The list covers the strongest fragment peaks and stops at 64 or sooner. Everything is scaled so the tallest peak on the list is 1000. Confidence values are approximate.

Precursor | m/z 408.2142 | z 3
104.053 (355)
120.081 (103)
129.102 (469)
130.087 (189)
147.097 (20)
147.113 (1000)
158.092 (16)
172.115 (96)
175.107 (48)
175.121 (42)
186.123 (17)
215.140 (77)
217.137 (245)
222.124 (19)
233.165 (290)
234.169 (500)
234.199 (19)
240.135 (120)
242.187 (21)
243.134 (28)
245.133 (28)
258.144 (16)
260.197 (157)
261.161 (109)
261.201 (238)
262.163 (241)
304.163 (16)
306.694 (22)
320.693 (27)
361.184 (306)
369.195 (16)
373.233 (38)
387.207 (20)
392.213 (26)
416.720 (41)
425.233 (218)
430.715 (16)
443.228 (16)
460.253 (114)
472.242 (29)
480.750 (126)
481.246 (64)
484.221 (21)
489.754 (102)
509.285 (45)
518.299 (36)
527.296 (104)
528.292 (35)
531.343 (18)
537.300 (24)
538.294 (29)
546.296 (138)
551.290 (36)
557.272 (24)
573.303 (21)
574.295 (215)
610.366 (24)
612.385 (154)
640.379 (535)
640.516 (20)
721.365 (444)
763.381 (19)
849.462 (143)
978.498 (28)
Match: MLEKFNVGER [99%]
PTMs: none; Formula: C53H87N15O16S; Theoretical neutral mass: 1221.6176 Da; Precursor mass error: +2.6 ppm; Share of listed intensity explained: 37%; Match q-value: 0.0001; Protein's organism: Methanococcus maripaludis; Neutral mass: 1221.621 Da; Order not fixed by the main ion series: none
Identified fragments: imm. M 104.053 | imm. F 120.081 | y1-NH3 158.092 | y1 175.121 | a2 217.137 | b2 245.133 | y2 304.163 | y3 361.184 | y7-NH3++ 416.720 | y7++ 425.233 | y4-NH3 443.228 | y4 460.253 | y8-H2O++ 480.750 | y8-NH3++ 481.246 | y8++ 489.754 | int LEKF 518.299 | y9++ 546.296 | y5-NH3 557.272 | y5 574.295 | y6 721.365 | b6 763.381 | y7 849.462 | y8 978.498

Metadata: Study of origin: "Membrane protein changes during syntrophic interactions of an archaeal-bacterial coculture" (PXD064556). The study covers Nitratidesulfovibrio vulgaris str. Hildenborough and Methanococcus maripaludis S2. The proteins were cleaved with trypsin. Fragmentation: HCD; instrument: Orbitrap Exploris 480.